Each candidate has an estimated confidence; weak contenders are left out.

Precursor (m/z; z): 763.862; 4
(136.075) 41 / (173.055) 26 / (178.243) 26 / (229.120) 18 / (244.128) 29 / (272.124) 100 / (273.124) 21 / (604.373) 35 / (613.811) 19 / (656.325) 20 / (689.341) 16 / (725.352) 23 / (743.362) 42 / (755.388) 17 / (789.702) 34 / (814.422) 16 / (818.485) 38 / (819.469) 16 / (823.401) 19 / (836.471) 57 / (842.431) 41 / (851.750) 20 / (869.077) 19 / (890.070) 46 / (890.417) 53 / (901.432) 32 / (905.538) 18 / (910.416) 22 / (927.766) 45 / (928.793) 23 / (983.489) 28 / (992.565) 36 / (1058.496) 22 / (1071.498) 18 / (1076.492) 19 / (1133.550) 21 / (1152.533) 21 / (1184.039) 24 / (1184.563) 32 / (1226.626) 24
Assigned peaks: no assignments
Plausible peptides: unknown
Observed mass: 3051.419 Da

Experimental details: Sample conditions: organism: Saccharomyces cerevisiae. The proteins underwent trypsin digestion. Fragmentation: HCD.